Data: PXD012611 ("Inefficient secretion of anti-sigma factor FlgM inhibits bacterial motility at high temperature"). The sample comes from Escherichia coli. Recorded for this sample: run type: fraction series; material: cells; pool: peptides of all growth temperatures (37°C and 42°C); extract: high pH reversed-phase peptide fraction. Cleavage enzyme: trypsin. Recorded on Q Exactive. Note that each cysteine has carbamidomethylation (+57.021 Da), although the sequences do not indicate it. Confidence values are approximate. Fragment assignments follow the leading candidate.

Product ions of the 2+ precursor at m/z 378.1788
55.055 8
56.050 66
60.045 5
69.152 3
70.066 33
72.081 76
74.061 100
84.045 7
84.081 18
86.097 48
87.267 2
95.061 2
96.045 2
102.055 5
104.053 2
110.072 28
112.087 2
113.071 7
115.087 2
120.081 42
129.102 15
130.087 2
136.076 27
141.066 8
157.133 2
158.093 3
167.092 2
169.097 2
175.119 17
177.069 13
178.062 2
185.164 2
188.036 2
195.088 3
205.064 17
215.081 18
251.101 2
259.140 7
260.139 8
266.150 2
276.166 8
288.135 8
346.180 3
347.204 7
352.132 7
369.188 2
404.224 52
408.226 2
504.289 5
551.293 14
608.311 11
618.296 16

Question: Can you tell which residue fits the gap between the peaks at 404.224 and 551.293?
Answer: gap=147.069; residue=phenylalanine (F); residue mass=147.068

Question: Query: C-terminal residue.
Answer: That is arginine (R).

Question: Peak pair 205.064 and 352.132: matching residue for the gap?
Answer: The spacing comes out at 147.068. That corresponds to phenylalanine (F), residue mass 147.068.

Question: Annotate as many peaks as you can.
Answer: 74.061: imm(T), 104.053: imm(M), 112.087: imm(R-NH3), 120.081: imm(F), 141.066: b2-CH4SO, 158.093: y1-NH3, 175.119: y1, 177.069: a2, 205.064: b2, 259.140: y2-NH3, 276.166: y2, 288.135: b3-CH4SO, 346.180: parent-CH4SO++, 347.204: y3, 352.132: b3, 404.224: y4, 551.293: y5, 608.311: y6

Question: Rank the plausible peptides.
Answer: M(+15.99)GFGATR (confidence 99%)

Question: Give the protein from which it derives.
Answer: Small ribosomal subunit protein uS4 (rpsD, P0A7W0), residues 105 to 111.

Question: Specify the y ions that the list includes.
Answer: y1, y2, y3, y4, y5 and y6.